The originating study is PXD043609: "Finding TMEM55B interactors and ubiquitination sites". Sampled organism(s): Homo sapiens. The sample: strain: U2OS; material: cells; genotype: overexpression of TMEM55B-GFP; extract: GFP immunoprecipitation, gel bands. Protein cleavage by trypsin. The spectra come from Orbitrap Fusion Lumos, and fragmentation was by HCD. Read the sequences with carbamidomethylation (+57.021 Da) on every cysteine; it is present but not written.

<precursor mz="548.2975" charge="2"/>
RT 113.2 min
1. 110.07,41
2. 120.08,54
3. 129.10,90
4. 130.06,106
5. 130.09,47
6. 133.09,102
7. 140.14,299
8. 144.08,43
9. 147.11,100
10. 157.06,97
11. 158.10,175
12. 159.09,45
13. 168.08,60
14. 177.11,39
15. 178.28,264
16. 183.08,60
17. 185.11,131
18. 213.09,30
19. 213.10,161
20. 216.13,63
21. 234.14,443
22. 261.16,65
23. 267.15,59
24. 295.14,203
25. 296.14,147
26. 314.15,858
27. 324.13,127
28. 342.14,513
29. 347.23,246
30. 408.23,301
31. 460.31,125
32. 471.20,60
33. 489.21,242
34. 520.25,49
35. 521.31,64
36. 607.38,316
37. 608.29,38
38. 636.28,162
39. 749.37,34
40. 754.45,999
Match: [Delta:H(2)C(2)]-EWFFLISK
Reliability: 0.45
Could also be: [Delta:H(2)C(2)]-EWFFLLSK (0.45)
Interpreted peaks under the best match:
- y1, 147.11
- y2, 234.14
- y3, 347.23
- y4, 460.31
- y5, 607.38
- y6, 754.45
- b2, 342.14
- b3, 489.21
- b4, 636.28
- b5, 749.37
- y1-H2O, 129.10
- y1-NH3, 130.09
- y2-H2O, 216.13
- b2-H2O, 324.13
- b3-H2O, 471.20
- a2, 314.15
- a4, 608.29
- internal FL, 261.16
- internal FF-CO, 267.15
- internal FF, 295.14
- internal FFL, 408.23
- internal FFLI, 521.31
- imm. F, 120.08
- imm. W, 159.09